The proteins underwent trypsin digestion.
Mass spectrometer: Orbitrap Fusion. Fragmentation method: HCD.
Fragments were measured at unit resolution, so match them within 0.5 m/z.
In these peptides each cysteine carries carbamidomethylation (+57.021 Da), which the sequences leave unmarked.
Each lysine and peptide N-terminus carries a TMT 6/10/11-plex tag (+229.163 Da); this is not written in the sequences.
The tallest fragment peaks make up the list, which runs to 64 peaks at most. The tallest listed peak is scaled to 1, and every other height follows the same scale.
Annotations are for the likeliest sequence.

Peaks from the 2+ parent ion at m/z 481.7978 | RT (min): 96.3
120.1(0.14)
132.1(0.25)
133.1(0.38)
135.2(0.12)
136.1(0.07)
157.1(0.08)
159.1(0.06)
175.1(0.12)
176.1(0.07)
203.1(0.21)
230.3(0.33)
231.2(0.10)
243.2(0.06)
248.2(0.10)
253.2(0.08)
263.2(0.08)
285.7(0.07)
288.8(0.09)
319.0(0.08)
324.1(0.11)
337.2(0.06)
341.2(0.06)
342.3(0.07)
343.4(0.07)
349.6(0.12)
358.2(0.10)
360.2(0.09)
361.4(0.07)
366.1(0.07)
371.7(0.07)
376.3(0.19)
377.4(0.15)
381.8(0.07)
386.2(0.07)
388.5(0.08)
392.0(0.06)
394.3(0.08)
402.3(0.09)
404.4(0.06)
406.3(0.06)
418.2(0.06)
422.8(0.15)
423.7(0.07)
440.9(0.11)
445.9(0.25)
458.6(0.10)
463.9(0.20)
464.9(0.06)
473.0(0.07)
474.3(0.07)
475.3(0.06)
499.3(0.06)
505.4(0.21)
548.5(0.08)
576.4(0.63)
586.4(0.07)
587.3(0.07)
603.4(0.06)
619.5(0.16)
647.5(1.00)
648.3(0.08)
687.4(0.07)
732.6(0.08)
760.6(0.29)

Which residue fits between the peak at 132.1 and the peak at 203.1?
With a residue mass of 71.0, alanine (A) matches the gap of 71.0.

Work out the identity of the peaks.
y1 (132.1) | y2 (203.1) | y6 (586.4) | b1 (377.4) | b2 (505.4) | b3 (576.4) | b4 (647.5) | b5 (760.6) | a3 (548.5) | a5 (732.6) | immonium F (120.1) | b4 13C (648.3)

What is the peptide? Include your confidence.
FQAALAL (prob. 0.98)

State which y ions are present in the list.
y1, y2 and y6.

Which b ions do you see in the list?
b1, b2, b3, b4 and b5.

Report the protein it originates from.
KIF-binding protein (KIFBP, Q96EK5), residues 13 to 19; number of other genes with the same peptide: 1.